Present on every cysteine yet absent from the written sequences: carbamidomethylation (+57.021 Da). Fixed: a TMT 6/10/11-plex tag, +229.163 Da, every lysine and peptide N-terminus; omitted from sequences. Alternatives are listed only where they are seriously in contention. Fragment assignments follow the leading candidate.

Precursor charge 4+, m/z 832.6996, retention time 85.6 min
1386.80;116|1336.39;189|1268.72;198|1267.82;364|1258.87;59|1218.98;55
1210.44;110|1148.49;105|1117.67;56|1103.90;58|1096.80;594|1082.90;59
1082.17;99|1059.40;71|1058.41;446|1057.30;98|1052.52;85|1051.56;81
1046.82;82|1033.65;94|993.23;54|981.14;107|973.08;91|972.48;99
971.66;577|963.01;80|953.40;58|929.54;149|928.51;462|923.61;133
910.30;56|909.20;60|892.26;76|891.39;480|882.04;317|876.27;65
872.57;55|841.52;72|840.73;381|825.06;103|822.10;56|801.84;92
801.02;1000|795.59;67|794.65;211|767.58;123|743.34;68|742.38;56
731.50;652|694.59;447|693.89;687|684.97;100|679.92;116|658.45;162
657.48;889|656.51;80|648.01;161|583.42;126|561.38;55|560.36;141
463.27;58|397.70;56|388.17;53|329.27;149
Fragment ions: 329.27 y4^2, 388.17 b2, 397.70 y5^2, 463.27 y2, 560.36 y3, 561.38 y3 iso1, 583.42 y9^2 or y14^3, 648.01 y10^2 or y16^3, 657.48 y4, 658.45 y4 iso1, 693.89 b9^2, 742.38 b10^2, 767.58 y12-18^2 or y17^3, 794.65 y5, 795.59 y5 iso1, 801.02 y18^3, 825.06 y13^2, 840.73 b12^2, 882.04 y20^3, 891.39 b21^3, 928.51 b7, 929.54 b7 iso1, 953.40 b14^2, 971.66 y16^2, 981.14 y23^3, 1082.17 b16^2, 1117.67 b17^2, 1210.44 b19^2, 1267.82 b20^2, 1336.39 b21^2, 1386.80 b9
Candidates:
#1 SAPLSQDTKPPVPQEEAGQDHPPSK: 0.99
Calculated mass: 3326.7715 Da
Precursor error: -0.7 ppm
Backbone bonds with an ion: 14 of 24
Protein match: Uncharacterized protein KIAA1671 (KIAA1671, Q9BY89)
Order taken from the database: S1-A2, P3-S5, Q6-D7, T8-K9, P11-V12, P13-Q14, G18-Q19, S24-K25

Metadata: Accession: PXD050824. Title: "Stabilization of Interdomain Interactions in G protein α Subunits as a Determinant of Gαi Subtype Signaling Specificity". Organism(s): Homo sapiens. Proteins were cut into peptides with trypsin. Mass spectrometer: Orbitrap Fusion. Fragmentation method: CID. Low-resolution MS/MS; allow 0.5 m/z on fragment masses.